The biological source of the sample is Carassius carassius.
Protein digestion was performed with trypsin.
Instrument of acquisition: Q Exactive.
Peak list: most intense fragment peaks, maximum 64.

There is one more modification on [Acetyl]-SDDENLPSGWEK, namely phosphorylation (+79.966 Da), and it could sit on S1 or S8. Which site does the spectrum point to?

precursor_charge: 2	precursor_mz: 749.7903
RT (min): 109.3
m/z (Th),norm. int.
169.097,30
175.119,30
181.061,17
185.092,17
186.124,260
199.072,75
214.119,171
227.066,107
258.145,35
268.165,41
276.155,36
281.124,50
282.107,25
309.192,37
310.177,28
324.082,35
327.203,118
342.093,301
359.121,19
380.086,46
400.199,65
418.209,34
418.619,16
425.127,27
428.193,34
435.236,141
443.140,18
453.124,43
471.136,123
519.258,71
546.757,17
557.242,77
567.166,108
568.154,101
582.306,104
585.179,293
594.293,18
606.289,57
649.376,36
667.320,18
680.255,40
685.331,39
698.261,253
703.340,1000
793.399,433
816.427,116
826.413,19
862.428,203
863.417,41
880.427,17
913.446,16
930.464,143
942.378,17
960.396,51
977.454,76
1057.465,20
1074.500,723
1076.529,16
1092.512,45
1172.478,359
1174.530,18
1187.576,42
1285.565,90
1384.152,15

The modified residue is S1: [Acetyl]-S[Phospho]DDENLPSGWEK. The observation of y(6)+ at 703.340, y(7)+ at 816.427 and y(8)+ at 930.464 is consistent with S1 and inconsistent with S8.

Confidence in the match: 99%
Ions assigned:
  185.092 int PS
  227.066 b(2)-H3PO4+
  258.145 y(2)-H2O+
  276.155 y(2)+
  342.093 b(3)-H3PO4+
  359.121 int DEN
  400.199 y(7)-NH3++
  428.193 int PSGW
  471.136 b(4)-H3PO4+
  519.258 y(4)+
  585.179 b(5)-H3PO4+
  606.289 y(5)+
  685.331 y(6)-H2O+
  698.261 b(6)-H3PO4+
  703.340 y(6)+
  816.427 y(7)+
  913.446 y(8)-NH3+
  930.464 y(8)+
  1174.530 y(10)+